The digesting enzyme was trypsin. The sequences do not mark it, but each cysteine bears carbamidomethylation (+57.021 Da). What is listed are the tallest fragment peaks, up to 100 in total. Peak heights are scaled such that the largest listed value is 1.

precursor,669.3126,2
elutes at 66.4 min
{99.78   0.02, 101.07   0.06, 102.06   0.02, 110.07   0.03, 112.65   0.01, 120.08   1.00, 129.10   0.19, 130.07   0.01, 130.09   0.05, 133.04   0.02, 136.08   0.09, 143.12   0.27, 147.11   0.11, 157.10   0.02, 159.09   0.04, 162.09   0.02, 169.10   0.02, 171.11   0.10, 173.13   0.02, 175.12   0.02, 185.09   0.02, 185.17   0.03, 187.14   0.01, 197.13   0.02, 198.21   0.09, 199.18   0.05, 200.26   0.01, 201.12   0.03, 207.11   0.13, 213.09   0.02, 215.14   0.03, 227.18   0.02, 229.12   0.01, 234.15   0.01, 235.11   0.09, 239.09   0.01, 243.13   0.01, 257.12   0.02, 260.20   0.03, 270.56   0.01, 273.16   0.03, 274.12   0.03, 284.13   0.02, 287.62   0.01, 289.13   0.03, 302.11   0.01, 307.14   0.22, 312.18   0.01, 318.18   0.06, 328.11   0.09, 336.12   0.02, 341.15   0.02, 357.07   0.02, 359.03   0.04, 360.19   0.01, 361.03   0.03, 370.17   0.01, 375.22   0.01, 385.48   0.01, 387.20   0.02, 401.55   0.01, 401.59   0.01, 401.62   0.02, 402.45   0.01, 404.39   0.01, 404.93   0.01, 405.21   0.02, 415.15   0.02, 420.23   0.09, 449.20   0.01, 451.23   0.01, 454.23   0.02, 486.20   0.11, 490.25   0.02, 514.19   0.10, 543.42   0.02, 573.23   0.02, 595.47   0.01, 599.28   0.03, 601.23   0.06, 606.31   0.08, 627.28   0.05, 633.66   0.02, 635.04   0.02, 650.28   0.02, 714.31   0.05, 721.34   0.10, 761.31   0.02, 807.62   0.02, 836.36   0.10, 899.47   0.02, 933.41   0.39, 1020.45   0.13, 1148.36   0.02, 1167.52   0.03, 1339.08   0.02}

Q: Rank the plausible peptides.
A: GLFSPDDWICK (prob. 0.99)

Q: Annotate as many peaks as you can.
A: 120.08 immonium F; 933.41 y7; 143.12 a2; 307.14 y2; 129.10 y1-H2O; 1020.45 y8; 207.11 internal-FS-CO; 147.11 y1; 171.11 b2; 721.34 y5; 514.19 internal-PDDW; 836.36 y6; 420.23 y3; 328.11 internal-PDD; 235.11 internal-FS; 606.31 y4; 318.18 b3; 130.09 y1-NH3; 627.28 internal-PDDWI; 714.31 b7-H2O; 159.09 immonium W; 599.28 b6-H2O; 1167.52 y9; 274.12 internal-IC; 289.13 y2-H2O; 133.04 immonium C(cam); 213.09 internal-PD; 185.09 internal-SP; 157.10 internal-SP-CO; 415.15 internal-SPDD; 405.21 b4; 387.20 b4-H2O; 302.11 internal-DW

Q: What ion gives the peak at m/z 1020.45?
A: m/z 1020.45 = y8; the last 8 residues (SPDDWICK), charge 1+.

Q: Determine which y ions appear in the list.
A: y1, y2, y3, y4, y5, y6, y7, y8 and y9.

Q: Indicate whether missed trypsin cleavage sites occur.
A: None.